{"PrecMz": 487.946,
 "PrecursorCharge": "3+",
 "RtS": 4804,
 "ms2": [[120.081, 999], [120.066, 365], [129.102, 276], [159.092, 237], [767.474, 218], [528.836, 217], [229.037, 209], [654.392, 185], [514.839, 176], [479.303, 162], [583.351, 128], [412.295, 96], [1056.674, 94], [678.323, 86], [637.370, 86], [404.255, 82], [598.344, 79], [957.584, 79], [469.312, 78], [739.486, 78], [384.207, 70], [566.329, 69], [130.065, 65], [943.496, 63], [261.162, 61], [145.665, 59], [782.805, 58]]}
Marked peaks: 120.066 = y1, 412.295 = b4, 469.312 = b5, 583.351 = b6, 654.392 = b7, 767.474 = b8, 598.344 = b11++, 678.323 = y5-NH3, 566.329 = b6-NH3, 637.370 = b7-NH3, 120.081 = immonium F, 159.092 = immonium W
ID: KGILGNAIKWNFT, secure, 99%
Mods: none
Molecular formula: C69H108N18O17
Monoisotopic mass: 1460.8140 Da
Stretches of unproven order: K1-L4, K9-N11

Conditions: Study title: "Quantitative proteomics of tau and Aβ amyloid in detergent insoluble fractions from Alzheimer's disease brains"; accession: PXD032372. The sample was obtained from Homo sapiens. Digestion of the proteins employed Lys-N. Instrument used: Orbitrap Eclipse. Fragmentation used: HCD.